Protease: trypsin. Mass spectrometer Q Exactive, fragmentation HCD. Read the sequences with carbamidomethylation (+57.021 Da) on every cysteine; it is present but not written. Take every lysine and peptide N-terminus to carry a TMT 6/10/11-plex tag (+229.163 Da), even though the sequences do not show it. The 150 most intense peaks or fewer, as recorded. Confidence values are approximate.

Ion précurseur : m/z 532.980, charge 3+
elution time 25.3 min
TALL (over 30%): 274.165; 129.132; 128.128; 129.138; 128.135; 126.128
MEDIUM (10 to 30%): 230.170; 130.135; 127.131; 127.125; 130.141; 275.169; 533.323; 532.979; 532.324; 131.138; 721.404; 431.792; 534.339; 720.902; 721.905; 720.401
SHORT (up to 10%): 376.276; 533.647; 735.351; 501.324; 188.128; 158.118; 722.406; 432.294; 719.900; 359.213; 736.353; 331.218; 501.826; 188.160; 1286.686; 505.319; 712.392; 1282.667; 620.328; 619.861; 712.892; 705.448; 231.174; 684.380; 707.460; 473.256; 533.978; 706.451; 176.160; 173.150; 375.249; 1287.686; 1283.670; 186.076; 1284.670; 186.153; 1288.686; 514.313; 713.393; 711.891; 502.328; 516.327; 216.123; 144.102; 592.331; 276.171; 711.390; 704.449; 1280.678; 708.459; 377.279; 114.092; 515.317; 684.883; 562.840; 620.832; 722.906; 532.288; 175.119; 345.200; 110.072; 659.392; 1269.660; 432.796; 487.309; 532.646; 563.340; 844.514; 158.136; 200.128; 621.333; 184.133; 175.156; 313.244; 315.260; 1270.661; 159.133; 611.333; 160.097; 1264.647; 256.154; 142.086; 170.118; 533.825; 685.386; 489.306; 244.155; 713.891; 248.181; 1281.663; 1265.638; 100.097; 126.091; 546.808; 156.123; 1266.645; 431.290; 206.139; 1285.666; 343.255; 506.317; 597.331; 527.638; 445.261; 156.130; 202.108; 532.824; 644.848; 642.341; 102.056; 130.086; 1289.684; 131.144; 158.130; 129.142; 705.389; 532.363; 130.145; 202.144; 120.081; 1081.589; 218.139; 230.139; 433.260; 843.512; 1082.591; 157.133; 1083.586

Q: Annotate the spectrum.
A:
y1 +K: 376.276
y2 +E: 505.319
y3²⁺ +K: 431.792
y4²⁺ +D: 489.306
y5²⁺ +F: 562.840
y6²⁺ +N: 619.861
b1 +E: 359.213
b2 +N: 473.256
b3 +F: 620.328
b4 +D: 735.351
b5²⁺ +K: 546.808
b6²⁺ +E: 611.333
y2-H2O: 487.309
y2-H2O²⁺: 244.155
a1: 331.218
a2: 445.261
a3: 592.331
p³⁺: 532.979
imm(E): 102.056
imm(F): 120.081
cleaved tag: 230.170
reporter: 126.128
reporter: 127.125
reporter: 127.131
reporter: 128.128
reporter: 128.135
reporter: 129.132
reporter: 129.138
reporter: 129.142
reporter: 130.135
reporter: 130.141
reporter: 130.145
reporter: 131.138
reporter: 131.144
cleaved tag+i: 231.174
y1+i: 377.279
y3²⁺+i: 432.294
y3²⁺+2i: 432.796
y5²⁺+i: 563.340
b3+i: 621.333
b4+i: 736.353

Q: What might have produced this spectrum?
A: ENFDKEK (prob. 99%)

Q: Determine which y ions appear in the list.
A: y1, y2, y3, y4, y5 and y6.

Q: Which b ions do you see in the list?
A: b1, b2, b3, b4, b5 and b6.